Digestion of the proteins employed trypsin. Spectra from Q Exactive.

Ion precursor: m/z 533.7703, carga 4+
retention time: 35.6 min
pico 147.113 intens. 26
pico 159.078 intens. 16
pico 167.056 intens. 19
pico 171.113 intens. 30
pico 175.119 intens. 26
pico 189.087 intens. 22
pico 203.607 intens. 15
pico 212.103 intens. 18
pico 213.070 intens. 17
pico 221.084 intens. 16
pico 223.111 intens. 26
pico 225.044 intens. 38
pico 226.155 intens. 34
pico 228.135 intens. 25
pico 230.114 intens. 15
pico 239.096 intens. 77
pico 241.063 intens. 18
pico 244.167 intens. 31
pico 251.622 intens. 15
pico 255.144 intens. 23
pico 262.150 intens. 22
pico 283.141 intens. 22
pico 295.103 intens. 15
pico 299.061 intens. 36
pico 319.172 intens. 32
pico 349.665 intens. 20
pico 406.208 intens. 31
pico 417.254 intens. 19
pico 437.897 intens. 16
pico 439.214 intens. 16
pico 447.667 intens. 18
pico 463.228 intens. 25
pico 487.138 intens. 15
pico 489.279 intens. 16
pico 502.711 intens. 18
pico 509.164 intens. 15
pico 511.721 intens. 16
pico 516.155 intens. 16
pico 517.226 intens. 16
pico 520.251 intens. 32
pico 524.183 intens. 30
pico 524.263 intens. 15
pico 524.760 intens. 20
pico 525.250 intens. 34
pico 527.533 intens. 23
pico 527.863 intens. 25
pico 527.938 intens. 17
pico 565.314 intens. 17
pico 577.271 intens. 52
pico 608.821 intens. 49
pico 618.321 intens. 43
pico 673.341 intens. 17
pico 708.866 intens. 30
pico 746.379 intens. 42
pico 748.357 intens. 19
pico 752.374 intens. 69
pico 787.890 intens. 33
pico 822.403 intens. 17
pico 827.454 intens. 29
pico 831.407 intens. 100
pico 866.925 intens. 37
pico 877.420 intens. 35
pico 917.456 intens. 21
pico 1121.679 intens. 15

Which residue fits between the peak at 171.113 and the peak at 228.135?
The separation is 57.022, consistent with glycine (G) at residue mass 57.021.

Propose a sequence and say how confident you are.
VAGATASASAESGPKVSEDKNR
Certainty: very strong

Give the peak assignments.
- 175.119: y1+
- 417.254: y3+
- 748.357: y6+
- 608.821: y11++
- 406.208: y11+++
- 673.341: y12++
- 708.866: y13++
- 752.374: y14++
- 787.890: y15++
- 831.407: y16++
- 866.925: y17++
- 917.456: y18++
- 171.113: b2+
- 228.135: b3+
- 822.403: y16-H2O++
- 212.103: int(GAT-H2O)
- 230.114: int(GAT)
Likely co-fragmented peptide: STMQELNSR [z=2] - b2+ 189.087, y2+ 262.150, y4+ 489.279, y5+ 618.321, y6+ 746.379, y7+ 877.420